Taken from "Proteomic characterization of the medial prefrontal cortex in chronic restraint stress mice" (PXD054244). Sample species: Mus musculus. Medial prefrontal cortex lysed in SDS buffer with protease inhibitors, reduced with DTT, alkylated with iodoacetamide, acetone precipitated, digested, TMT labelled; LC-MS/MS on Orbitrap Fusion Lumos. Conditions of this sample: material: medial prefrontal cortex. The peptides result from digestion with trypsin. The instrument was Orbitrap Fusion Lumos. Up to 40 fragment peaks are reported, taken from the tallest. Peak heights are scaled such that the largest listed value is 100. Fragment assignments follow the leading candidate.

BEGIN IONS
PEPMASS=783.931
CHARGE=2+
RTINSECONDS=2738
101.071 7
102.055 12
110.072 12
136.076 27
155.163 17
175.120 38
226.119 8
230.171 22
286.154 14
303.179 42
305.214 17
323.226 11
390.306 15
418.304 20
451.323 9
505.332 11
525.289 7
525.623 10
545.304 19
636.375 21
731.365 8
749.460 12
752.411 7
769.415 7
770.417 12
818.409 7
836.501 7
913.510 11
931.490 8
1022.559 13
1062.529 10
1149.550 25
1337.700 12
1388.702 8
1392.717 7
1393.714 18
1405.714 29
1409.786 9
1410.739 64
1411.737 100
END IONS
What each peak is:
175.120,y1 +R
303.179,y2 +Q
545.304,y4 +LE
731.365,y6 +GE
818.409,y7 +S
931.490,y8 +L
1062.529,y9 +M
1149.550,y10 +S
418.304,b1 +(tmtpro)-L
505.332,b2 +S
636.375,b3 +M
749.460,b4 +L
836.501,b5 +S
1022.559,b7 +GE
1392.717,b10 +LEQ
286.154,y2-NH3
390.306,a1
101.071,Imm-Q
102.055,Imm-E
305.214,cleaved tag
Matches:
* (tmtpro)-LSMLSGELEQR: almost certain, 99%
Mods: a TMTpro tag on the N-terminus | Intensity explained: 44% | Cleavages seen: 8 of 10 | Precursor neutral mass: 1565.847 Da